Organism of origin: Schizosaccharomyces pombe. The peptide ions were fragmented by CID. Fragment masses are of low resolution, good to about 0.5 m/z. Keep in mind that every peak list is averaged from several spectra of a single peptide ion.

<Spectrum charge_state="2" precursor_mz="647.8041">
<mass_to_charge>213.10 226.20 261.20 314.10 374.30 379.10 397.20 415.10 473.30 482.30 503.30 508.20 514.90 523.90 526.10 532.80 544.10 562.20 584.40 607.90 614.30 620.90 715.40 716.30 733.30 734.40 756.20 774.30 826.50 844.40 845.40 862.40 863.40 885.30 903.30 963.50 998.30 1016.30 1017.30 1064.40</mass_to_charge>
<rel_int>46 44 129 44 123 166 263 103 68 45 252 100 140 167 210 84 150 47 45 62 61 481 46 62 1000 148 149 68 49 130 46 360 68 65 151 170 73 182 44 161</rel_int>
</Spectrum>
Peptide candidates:
- ETTTETEELNK (99%)
PTMs: none; Monoisotopic mass: 1293.5936 Da; Backbone bonds with an ion: 7 of 10; Source protein: Heat shock protein 90 homolog (swo1, P41887); Protein positions: 257-267; Species: Schizosaccharomyces pombe
Peak identities:
m/z 733.30: y6
m/z 862.40: y7
m/z 503.30: y4
m/z 963.50: y8
m/z 523.90: y9-H2O^2
m/z 1064.40: y9
m/z 903.30: b8-H2O
m/z 734.40: y6 isotope
m/z 844.40: y7-H2O
m/z 261.20: y2
m/z 374.30: y3
m/z 415.10: b4-H2O
m/z 532.80: y9^2
m/z 863.40: y7 isotope
m/z 774.30: b7-H2O
m/z 473.30: y8-H2O^2
m/z 716.30: y6-NH3
m/z 614.30: y5-H2O
m/z 562.20: b5
m/z 213.10: b2-H2O
m/z 715.40: y6-H2O
m/z 482.30: y8^2
m/z 314.10: b3-H2O